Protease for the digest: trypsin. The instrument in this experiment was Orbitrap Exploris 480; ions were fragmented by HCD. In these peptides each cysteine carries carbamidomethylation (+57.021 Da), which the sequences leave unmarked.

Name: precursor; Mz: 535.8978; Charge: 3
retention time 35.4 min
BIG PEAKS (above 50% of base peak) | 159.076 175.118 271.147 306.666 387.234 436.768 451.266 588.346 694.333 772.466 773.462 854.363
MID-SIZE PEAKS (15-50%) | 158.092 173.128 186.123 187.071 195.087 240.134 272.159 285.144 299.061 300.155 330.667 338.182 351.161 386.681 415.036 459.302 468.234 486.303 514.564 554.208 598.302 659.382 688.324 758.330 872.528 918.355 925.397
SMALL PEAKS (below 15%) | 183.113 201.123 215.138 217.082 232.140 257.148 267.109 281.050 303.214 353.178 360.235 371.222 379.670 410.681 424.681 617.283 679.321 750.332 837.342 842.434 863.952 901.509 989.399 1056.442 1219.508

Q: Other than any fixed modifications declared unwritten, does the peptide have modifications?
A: Yes, oxidation on M9.

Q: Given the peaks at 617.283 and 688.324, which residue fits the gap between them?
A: Between the peaks lies a gap of 71.041, matching alanine (A), for which the residue mass is 71.037.

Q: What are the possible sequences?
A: HGKYMACCM[Oxidation]LYR (99%)

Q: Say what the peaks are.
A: y1 (175.118), y5-CH4SO (694.333), y6-CH4SO (854.363), y3 (451.266), y7-CH4SO (925.397), y2 (338.182), p-CH4SO^3+ (514.564), y5 (758.330), b2 (195.087), b6 (688.324), y6 (918.355), y4 (598.302), b4-H2O (468.234), y1-NH3 (158.092), y7 (989.399), b7^2+ (424.681), y9-CH4SO (1219.508), y8-CH4SO (1056.442), y5^2+ (379.670), b5 (617.283)

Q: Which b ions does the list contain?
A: b2, b5, b6 and b7.

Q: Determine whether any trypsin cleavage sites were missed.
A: Missed cleavages: 1; C-terminal to K3.

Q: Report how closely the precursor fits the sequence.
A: By calculation the m/z is 535.8980, which means an error of -0.3 ppm.

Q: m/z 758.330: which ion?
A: m/z 758.330 is assigned as y5, that is, the last 5 residues (CMLYR), charge 1+.